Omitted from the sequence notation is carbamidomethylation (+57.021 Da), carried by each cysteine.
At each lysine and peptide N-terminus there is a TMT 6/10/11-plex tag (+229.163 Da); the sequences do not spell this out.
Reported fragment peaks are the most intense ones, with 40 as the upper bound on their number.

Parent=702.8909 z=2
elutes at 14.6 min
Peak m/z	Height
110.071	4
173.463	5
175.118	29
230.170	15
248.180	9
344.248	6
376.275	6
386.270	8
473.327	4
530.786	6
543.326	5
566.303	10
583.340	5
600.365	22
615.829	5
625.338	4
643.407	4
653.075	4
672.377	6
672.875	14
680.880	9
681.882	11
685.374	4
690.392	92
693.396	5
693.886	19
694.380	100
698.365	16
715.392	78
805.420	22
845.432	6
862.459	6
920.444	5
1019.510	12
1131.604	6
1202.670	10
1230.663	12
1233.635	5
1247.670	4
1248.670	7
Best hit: RVN(+0.98)DFPTAVR
Reliability: secure
Theoretical neutral mass: 1403.7724 Da; Share of listed intensity explained: 82%; Cleavages seen: 8 of 9; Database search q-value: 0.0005
Marked peaks: y1 +R = 175.118, y5 = 543.326, y6 +F = 690.392, y7 +D = 805.420, y8 +N(+0.98) = 920.444, y9 +V = 1019.510, b1 +R = 386.270, b3 +VN(+0.98) = 600.365, b4 +D = 715.392, b5 +F = 862.459, b7++ +PT = 530.786, b8 +A = 1131.604, b8++ = 566.303, b9 +V = 1230.663, b9++ = 615.829, y6-H2O = 672.377, b3-NH3 = 583.340, b4-NH3 = 698.365, b5-NH3 = 845.432, a9 = 1202.670, p-H2O++ = 693.886, p-NH3++ = 694.380, cleaved tag = 230.170

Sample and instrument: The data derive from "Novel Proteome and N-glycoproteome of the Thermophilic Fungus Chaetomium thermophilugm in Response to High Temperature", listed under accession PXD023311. In terms of species, the sample is from Thermochaetoides thermophila. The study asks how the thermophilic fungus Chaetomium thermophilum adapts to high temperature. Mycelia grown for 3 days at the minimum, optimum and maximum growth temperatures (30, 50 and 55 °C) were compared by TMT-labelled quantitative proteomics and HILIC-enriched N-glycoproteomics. Sample details: strain: CGMCC 3.17990; material: mycelium; medium: CCM medium; time: 3 days growth; temperature: 30, 50 and 55 °C mixed in one TMT set; fraction: 5. The peptides result from digestion with trypsin. Fragmentation by HCD; spectra measured on Q Exactive Plus.